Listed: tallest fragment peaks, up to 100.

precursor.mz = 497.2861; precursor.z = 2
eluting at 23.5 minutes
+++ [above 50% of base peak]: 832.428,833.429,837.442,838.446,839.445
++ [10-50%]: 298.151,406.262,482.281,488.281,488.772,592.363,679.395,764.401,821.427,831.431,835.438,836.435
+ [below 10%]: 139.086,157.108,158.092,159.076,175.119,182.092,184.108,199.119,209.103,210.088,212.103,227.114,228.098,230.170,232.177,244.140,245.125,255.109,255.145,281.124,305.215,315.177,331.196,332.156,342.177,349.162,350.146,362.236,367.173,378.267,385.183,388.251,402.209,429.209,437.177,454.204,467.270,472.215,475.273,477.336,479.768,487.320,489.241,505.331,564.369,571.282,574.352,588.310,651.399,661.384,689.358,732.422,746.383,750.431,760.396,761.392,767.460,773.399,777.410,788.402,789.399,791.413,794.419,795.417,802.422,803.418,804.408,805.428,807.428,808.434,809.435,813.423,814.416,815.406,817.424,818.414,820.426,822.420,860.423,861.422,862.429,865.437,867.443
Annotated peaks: 175.119 y1, 244.140 y2, 315.177 y3, 402.209 y4, 489.241 y5, 245.125 y5(2+), 588.310 y6, 406.262 b1, 505.331 b2, 592.363 b3, 679.395 b4, 750.431 b5, 157.108 y1-18, 158.092 y1-17, 227.114 y2-17, 298.151 y3-17, 385.183 y4-17, 472.215 y5-17, 571.282 y6-17, 487.320 b2-18, 574.352 b3-18, 661.384 b4-18, 732.422 b5-18, 378.267 a1, 477.336 a2, 564.369 a3, 651.399 a4, 488.281 p-18(2+), 488.772 p-17(2+), 305.215 intact tag
Peptide candidates:
- [+304.2071]-TVSSAS[-18.0106]R	0.90
Molecular formula: C35[13C]7H73N11[15N]2O14
Calculated mass: 992.5575 Da
Bond coverage: 6 of 6
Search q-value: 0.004
Protein: Electrogenic sodium bicarbonate cotransporter 1 (SLC4A4, Q9Y6R1)
Protein's organism: Homo sapiens
Measured neutral mass: 992.558 Da
Order taken from the database: none

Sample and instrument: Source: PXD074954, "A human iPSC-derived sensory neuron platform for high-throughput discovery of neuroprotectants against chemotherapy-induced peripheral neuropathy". Sampled organism(s): Homo sapiens. Sample conditions: run type: fraction series; extract: Fe-NTA phosphopeptide enrichment; fraction: 11. Protease: trypsin. Instrument used: Orbitrap Ascend. Fragmentation used: HCD.